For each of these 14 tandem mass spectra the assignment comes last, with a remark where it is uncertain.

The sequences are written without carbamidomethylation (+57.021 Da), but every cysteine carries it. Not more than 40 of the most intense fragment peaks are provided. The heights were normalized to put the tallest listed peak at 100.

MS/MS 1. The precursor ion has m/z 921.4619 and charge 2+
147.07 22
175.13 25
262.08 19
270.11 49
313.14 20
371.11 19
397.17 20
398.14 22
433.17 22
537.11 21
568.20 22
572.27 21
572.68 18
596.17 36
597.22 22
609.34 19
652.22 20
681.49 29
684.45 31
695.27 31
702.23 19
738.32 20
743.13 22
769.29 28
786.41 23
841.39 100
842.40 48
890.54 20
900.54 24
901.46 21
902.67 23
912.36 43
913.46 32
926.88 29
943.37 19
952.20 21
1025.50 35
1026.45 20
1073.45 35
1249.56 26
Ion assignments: 147.07 y1, 270.11 b3-H2O, 371.11 b4-H2O, 572.27 y4, 841.39 y7, 842.40 y7 M+1, 1025.50 y9, 1026.45 y9 M+1
Possible sequences:
- ASETIDSILAPGDYYVK (90%)
Mass error: -0.1 ppm; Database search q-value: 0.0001; Measured neutral mass: 1840.909 Da

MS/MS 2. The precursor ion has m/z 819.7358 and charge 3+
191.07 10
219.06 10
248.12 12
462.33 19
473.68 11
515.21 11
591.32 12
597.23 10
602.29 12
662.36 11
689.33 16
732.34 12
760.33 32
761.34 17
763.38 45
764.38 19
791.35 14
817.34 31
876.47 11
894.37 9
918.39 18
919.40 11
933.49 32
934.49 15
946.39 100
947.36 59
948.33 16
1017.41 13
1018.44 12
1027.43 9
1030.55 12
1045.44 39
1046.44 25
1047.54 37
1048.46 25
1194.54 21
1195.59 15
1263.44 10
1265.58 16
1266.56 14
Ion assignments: 248.12 y2, 462.33 y4, 473.68 b10++, 515.21 b5, 591.32 y5, 597.23 b12++, 602.29 b6, 662.36 y6, 689.33 b7, 732.34 a8, 760.33 b8, 761.34 b8 M+1, 763.38 y7, 764.38 y7 M+1, 791.35 b16++, 817.34 b9, 876.47 y8, 918.39 a10, 933.49 y9, 934.49 y9 M+1, 946.39 b10, 947.36 b10 M+1, 1027.43 b11-H2O, 1030.55 y10-NH3, 1045.44 b11, 1046.44 b11 M+1, 1047.54 y10, 1048.46 y10 M+1, 1194.54 y11, 1195.59 y11 M+1, 1263.44 b13, 1265.58 y12, 1266.56 y12 M+1
Possible sequences:
- RGETASSAGEVM(+15.99)AFNGITAETLTK (99%)
Mass error: +0.1 ppm; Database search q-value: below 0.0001; Measured neutral mass: 2456.186 Da

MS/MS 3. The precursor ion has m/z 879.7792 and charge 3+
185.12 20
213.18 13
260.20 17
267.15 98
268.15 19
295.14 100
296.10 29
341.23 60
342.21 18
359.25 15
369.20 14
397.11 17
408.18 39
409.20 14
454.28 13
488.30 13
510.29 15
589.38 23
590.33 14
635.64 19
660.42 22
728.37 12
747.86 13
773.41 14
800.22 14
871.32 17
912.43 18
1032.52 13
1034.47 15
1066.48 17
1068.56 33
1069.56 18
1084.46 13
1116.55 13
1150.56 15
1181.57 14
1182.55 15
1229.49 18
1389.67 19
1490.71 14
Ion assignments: 260.20 y2, 267.15 a2, 295.14 b2, 341.23 y3-H2O, 359.25 y3, 408.18 b3, 409.20 b3 M+1, 488.30 y4, 589.38 y5, 660.42 y6, 773.41 y7, 871.32 y18++, 1032.52 y10, 1066.48 y22++ or b22-H2O++
Possible sequences:
- FFIVADGM(+15.99)GGHTGGLEASTIATEVIK (90%)
Mass error: +0.1 ppm; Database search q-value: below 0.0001; Measured neutral mass: 2636.316 Da

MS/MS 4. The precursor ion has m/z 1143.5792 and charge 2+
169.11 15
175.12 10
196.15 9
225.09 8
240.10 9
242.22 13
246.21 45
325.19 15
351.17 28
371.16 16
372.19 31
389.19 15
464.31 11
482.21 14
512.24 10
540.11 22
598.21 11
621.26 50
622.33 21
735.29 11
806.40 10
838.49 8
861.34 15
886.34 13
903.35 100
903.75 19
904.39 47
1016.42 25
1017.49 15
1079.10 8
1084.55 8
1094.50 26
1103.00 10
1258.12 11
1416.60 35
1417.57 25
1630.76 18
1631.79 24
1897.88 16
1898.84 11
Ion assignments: 175.12 y1, 225.09 b2-NH3, 242.22 b2, 246.21 y2, 371.16 b3-H2O, 372.19 b3-NH3, 389.19 b3, 540.11 b5-NH3, 621.26 y5, 622.33 y5 M+1, 735.29 y6, 806.40 y7, 886.34 y8-NH3, 903.35 y8, 1016.42 y9, 1017.49 y9 M+1, 1416.60 y13, 1417.57 y13 M+1, 1630.76 y15, 1897.88 y18, 1898.84 y18 M+1
Possible sequences:
- QLM(+15.99)PAVTIGNTQIPANPYDAR (99%)
Mass error: -1.6 ppm; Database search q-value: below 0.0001; Measured neutral mass: 2285.144 Da

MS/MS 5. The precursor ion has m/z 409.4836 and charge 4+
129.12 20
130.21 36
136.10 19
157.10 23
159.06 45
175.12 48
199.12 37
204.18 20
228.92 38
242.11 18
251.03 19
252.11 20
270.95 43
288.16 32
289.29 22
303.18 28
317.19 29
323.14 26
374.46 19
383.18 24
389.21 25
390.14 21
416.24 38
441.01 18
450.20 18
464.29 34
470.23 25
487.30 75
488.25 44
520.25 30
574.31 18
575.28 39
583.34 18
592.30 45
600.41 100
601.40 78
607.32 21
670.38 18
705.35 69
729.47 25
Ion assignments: 157.10 a2 or y1-H2O, 159.06 Imm-W, 175.12 y1, 303.18 y2, 416.24 y3, 487.30 y4, 575.28 b10++, 583.34 y5-NH3, 600.41 y5, 729.47 y6
Possible sequences:
- LANHLGNWELALKR (90%)
Mass error: +0.0 ppm; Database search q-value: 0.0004; Measured neutral mass: 1633.905 Da

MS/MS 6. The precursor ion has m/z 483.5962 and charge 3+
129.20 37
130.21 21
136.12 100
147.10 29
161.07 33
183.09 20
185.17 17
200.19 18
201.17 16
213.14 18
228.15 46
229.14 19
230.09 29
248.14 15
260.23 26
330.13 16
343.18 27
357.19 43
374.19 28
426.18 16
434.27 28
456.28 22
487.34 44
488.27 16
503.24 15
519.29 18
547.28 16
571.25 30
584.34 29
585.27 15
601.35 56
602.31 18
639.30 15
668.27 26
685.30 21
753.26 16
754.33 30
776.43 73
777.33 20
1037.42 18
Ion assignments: 129.20 y1-H2O, 136.12 Imm-Y, 147.10 y1, 200.19 a2, 228.15 b2, 260.23 y2, 343.18 b6++, 357.19 b3, 374.19 y3, 456.28 b4, 487.34 y4, 488.27 y4 M+1, 547.28 y9++, 571.25 b5, 584.34 y5-NH3, 601.35 y5, 602.31 y5 M+1, 668.27 b6-NH3, 685.30 b6
Possible sequences:
- KVEVDNYNLNLK (99%)
Mass error: -0.2 ppm; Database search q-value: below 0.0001; Measured neutral mass: 1447.767 Da

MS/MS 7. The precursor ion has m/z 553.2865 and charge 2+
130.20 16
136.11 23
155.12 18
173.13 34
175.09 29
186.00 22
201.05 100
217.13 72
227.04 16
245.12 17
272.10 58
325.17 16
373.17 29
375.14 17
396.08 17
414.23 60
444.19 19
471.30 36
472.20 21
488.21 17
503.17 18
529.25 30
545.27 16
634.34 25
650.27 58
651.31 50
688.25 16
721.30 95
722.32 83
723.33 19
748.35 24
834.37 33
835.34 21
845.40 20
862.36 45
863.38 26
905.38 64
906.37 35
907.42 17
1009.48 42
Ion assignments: 173.13 a2, 175.09 y1, 201.05 b2, 272.10 b3, 375.14 y3, 444.19 y8-H2O++, 503.17 y4, 545.27 precursor-NH3++, 650.27 y5, 721.30 y6, 834.37 y7, 835.34 y7 M+1, 905.38 y8, 906.37 y8 M+1
Possible sequences:
- AEALAFQAER (99%)
Mass error: +1.9 ppm; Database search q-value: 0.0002; Measured neutral mass: 1104.558 Da

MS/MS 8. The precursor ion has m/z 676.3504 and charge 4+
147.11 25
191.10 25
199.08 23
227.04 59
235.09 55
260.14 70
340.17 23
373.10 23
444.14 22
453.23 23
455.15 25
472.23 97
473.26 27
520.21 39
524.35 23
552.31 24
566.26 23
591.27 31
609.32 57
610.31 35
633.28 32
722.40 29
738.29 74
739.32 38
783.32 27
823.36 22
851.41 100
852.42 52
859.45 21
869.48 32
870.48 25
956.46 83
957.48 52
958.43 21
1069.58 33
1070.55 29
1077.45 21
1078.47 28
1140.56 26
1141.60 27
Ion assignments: 147.11 y1, 191.10 a2, 227.04 b4++, 260.14 y2, 453.23 b4, 455.15 y4-NH3, 472.23 y4, 473.26 y4 M+1, 524.35 a5, 552.31 b5, 591.27 b6-H2O or y5-H2O, 609.32 y5 or b6, 722.40 y6, 738.29 b7, 739.32 b7 M+1, 851.41 b8, 852.42 b8 M+1, 869.48 y7, 956.46 y8, 957.48 y8 M+1, 1069.58 y9, 1077.45 b10, 1140.56 y10
Possible sequences:
- AFPHVGELPEIDEQALSFIHPDIK (99%)
Mass error: -1.0 ppm; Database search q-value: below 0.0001; Measured neutral mass: 2701.372 Da

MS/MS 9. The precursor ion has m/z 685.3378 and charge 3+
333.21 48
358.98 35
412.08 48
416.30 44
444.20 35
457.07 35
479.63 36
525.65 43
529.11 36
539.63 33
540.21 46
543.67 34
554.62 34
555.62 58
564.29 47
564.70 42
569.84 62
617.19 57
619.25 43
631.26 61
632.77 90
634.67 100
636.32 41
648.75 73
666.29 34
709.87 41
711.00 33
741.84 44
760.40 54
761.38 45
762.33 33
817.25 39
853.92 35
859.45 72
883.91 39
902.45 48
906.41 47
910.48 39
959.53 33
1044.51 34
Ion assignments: 333.21 y3, 760.40 y7, 853.92 y16++, 859.45 y8, 910.48 y18++
Possible sequences:
- M(+15.99)SGGDHLHSGTVVGKLEGEK (90%)
Mass error: +0.8 ppm; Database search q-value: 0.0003; Measured neutral mass: 2052.992 Da

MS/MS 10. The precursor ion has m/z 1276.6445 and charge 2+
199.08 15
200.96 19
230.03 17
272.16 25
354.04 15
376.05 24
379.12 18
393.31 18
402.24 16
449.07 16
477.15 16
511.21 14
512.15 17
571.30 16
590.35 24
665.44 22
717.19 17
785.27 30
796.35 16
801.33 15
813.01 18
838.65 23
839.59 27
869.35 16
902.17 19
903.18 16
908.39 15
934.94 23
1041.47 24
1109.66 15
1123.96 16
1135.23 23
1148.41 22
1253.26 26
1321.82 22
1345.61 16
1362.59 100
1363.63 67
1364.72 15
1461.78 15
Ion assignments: 200.96 b2, 402.24 y3, 571.30 a6, 838.65 y15++, 1345.61 y12-NH3, 1362.59 y12, 1363.63 y12 M+1, 1461.78 y13
Possible sequences:
- TVIGMPYDTLVPGYNTNTVNNLR (60%)
Measured neutral mass: 2551.274 Da

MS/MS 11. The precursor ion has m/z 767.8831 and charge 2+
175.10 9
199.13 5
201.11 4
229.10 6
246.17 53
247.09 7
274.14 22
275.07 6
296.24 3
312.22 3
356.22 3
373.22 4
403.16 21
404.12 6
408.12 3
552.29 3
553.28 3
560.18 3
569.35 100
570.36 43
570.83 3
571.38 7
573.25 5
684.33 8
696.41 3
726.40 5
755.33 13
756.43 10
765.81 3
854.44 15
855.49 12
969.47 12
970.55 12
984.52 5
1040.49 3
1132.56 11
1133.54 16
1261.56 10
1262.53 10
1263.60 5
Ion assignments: 175.10 y1, 246.17 a2, 274.14 y2 or b2, 356.22 y3-NH3, 373.22 y3, 403.16 b3, 404.12 b3 M+1, 552.29 y5-NH3, 569.35 y5, 570.36 y5 M+1, 684.33 y6, 755.33 y7, 854.44 y8, 969.47 y9, 1132.56 y10, 1261.56 y11 or b11
Possible sequences:
- CLEYDVADPVVVR (99%)
Mass error: +1.2 ppm; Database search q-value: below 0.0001; Measured neutral mass: 1533.752 Da

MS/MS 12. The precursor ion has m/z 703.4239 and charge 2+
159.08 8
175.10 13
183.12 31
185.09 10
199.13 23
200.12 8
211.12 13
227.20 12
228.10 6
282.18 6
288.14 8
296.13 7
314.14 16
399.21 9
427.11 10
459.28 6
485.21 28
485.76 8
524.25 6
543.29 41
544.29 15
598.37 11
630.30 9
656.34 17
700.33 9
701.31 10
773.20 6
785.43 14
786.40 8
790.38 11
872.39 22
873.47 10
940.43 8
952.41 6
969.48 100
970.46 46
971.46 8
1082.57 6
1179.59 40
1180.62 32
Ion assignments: 175.10 y1, 199.13 a2, 227.20 b2, 296.13 a3, 485.21 y9++, 543.29 y5, 544.29 y5 M+1, 656.34 y6, 785.43 y7, 786.40 y7 M+1, 872.39 y8, 873.47 y8 M+1, 952.41 y9-NH3, 969.48 y9, 970.46 y9 M+1, 1082.57 y10, 1179.59 y11, 1180.62 y11 M+1
Possible sequences:
- IIPLPSELPSIAR (99%)
Mass error: -0.6 ppm; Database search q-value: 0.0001; Measured neutral mass: 1404.833 Da

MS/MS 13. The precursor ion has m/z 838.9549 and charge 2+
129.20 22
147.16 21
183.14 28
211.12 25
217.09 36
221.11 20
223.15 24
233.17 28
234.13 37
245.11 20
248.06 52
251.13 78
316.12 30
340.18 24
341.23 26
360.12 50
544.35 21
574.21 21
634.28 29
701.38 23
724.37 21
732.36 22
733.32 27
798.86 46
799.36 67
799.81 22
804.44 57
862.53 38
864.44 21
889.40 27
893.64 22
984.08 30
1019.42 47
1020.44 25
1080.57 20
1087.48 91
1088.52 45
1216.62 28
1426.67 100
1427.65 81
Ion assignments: 223.15 a2, 233.17 b2-H2O, 251.13 b2, 544.35 y9++, 732.36 y6, 1087.48 y9, 1088.52 y9 M+1, 1216.62 y10, 1426.67 y12, 1427.65 y12 M+1
Possible sequences:
- LHPIEPEESLPFIR (90%)
Mass error: +1.1 ppm; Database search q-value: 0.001; Measured neutral mass: 1675.895 Da

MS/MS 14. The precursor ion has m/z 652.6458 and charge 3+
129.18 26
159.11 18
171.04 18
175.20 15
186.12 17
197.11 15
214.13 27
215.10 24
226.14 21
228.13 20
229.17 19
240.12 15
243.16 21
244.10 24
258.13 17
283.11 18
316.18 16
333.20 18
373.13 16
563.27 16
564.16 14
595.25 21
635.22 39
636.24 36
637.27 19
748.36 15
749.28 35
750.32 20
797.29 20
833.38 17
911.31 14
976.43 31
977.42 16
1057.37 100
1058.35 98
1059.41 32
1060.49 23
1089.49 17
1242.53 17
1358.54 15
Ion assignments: 171.04 b2, 240.12 b3-H2O, 244.10 y2-H2O, 258.13 b3, 316.18 y3-NH3, 333.20 y3, 595.25 y5, 797.29 y7, 1057.37 y9, 1242.53 y11
Possible sequences:
- IGSVEIDGKPYSDFDADK (90%)
Mass error: -0.2 ppm; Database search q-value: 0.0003; Measured neutral mass: 1954.916 Da

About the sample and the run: Source organism: Trichodesmium erythraeum IMS101. The sample: strain: IMS101. The proteins had been digested by trypsin. What were the spectra measured on? Orbitrap Fusion. MS2 resolution: low (0.5 m/z tolerance).